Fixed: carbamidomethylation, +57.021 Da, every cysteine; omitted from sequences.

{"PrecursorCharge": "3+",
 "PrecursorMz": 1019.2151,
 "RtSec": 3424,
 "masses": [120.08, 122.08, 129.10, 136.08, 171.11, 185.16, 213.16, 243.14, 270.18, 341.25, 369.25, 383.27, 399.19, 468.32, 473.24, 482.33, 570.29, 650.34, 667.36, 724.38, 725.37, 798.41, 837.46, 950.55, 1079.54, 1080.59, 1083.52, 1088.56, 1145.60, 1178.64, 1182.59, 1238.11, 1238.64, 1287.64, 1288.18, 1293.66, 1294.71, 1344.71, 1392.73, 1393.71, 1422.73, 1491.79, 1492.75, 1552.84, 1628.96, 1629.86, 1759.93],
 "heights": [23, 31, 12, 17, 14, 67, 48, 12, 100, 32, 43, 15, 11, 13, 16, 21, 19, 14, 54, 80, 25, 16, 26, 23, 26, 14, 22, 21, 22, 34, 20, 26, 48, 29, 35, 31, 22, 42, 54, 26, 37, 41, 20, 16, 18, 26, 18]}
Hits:
  VIGVLVADLSLTDMHVVDVELLGPPGPSGR | 90%
PTMs: none | Precursor error: -6.2 ppm | Backbone bonds with an ion: 17 of 29 | From protein: Aspartate dehydrogenase domain-containing protein (Aspdh, Q9DCQ2) | Location: 213-242 | Organism: Mus musculus | Observed mass: 3054.623 Da
Fragment matches:
  171.11 int. IG
  185.16 a2
  213.16 b2
  243.14 int. EL
  270.18 b3
  341.25 a4
  369.25 b4
  383.27 int. IGVL
  399.19 y4-NH3
  473.24 y5
  482.33 b5
  570.29 y6
  650.34 y7-NH3
  667.36 y7
  724.38 y8
  837.46 y9
  950.55 y10
  1079.54 y21-H2O 2+
  1088.56 y21 2+
  1178.64 y12
  1238.11 y24 2+
  1293.66 y13
  1392.73 y14
  1491.79 y15
  1759.93 y17

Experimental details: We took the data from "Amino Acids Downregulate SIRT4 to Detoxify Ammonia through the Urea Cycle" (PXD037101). Sampled organism(s): Mus musculus. Conditions of this sample: material: liver; extract: carbamyl-lysine peptide immunoenrichment. Protease for the digest: trypsin. Fragment spectra were generated by HCD and measured on Orbitrap Fusion Lumos.